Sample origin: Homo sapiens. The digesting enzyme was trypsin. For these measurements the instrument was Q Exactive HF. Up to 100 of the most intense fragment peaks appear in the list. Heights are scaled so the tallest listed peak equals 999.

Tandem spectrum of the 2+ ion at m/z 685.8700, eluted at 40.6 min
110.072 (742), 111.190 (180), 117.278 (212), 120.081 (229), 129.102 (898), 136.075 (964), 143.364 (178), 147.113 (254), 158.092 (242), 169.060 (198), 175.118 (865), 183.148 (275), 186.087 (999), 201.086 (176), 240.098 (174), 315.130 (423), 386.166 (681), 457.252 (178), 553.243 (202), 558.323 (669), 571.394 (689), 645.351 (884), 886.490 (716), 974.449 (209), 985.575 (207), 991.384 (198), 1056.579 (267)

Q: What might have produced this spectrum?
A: NAEAVLQSPGLSGK
Posterior probability: 99%

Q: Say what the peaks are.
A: 147.113 y1; 558.323 y6; 645.351 y7; 886.490 y9; 985.575 y10; 186.087 b2; 315.130 b3; 386.166 b4; 129.102 y1-H2O; 169.060 b2-NH3; 158.092 a2; 201.086 AE internal

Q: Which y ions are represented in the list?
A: y1, y6, y7, y9 and y10.

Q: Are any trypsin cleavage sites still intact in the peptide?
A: No.

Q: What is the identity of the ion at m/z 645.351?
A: Ion: y7. m/z: 645.351. Corresponds to the last 7 residues (SPGLSGK), charge 1+.

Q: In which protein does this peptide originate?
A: Protein flightless-1 homolog (FLII, Q13045), residues 849 to 862.